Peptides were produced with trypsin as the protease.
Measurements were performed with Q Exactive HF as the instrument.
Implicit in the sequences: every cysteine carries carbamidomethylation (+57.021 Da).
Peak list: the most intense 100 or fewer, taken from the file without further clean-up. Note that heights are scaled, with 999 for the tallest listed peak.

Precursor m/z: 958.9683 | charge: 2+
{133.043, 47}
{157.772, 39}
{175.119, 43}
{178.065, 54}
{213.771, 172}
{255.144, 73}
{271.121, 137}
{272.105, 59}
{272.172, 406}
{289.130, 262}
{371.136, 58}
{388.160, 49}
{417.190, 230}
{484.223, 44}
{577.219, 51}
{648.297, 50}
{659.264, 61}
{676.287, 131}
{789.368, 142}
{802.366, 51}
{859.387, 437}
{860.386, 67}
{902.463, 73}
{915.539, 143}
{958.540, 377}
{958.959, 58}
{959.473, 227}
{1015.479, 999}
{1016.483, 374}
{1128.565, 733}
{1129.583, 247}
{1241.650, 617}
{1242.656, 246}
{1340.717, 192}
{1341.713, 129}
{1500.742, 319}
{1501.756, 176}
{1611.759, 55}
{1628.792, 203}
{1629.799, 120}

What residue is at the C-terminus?
The residue is arginine (R).

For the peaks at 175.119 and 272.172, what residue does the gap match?
The separation is 97.053, consistent with proline (P) at residue mass 97.053.

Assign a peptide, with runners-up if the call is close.
#1 CKQCVIIGVGGEQSEPR | 99%

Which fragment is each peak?
133.04	a1
175.12	y1
255.14	y2-NH3
271.12	b2-H2O
272.11	b2-NH3
272.17	y2
289.13	b2
417.19	b3
577.22	b4
648.30	a5
659.26	b5-NH3
676.29	b5
789.37	b6
802.37	y7
859.39	y8
860.39	y8 iso1
902.46	b7
1015.48	y10
1016.48	y10 iso1
1128.57	y11
1241.65	y12
1242.66	y12 iso1
1340.72	y13
1341.71	y13 iso1
1500.74	y14
1501.76	y14 iso1
1611.76	y15-NH3
1628.79	y15
1629.80	y15 iso1